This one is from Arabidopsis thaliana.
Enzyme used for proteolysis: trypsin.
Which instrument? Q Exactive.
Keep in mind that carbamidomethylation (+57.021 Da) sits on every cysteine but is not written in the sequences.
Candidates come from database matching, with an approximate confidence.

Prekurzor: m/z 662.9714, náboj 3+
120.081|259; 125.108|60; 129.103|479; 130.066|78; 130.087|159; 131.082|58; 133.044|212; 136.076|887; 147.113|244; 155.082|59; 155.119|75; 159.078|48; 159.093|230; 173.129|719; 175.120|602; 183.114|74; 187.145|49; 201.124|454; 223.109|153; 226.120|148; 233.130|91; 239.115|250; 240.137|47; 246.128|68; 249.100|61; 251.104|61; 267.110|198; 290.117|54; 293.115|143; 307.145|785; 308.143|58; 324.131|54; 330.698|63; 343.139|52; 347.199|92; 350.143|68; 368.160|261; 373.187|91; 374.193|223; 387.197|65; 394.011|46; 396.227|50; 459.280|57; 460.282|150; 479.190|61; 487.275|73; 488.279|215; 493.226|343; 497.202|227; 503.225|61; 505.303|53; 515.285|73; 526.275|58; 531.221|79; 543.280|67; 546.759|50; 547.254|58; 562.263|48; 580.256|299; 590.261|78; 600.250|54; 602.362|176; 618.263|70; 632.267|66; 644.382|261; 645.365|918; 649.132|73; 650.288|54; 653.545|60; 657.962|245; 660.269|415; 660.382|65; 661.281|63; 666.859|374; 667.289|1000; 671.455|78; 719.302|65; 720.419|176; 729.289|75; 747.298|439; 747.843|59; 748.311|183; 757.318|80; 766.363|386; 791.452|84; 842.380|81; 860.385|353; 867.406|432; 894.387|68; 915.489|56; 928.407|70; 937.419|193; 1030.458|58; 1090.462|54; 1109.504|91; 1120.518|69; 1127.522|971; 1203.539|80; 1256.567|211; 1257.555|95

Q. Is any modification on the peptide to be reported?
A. None.

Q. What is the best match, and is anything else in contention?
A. LSYETHEPYTVSSWCK
Match probability: 99%

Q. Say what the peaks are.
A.
mz,ion
129.103,y1-H2O+
130.087,y1-NH3+
133.044,Imm-C(cam)
136.076,Imm-Y
147.113,y1+
159.093,Imm-W
173.129,a2+
183.114,b2-H2O+
201.124,b2+
223.109,int SY-CO
239.115,int TH
249.100,int HE-H2O
251.104,int SY
267.110,int HE
290.117,y2-NH3+
293.115,int YE
307.145,y2+
368.160,int ETH
493.226,b4+
497.202,int ETHE
531.221,int YETH
580.256,y4+
667.289,y5+
747.843,b13++
766.363,y6+
860.385,b7+
867.406,y7+
928.407,y15-H2O++
937.419,y15++
1109.504,y9-H2O+
1127.522,y9+
1203.539,b10-H2O+
1256.567,y10+

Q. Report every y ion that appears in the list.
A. y1, y2, y4, y5, y6, y7, y9, y10 and y15.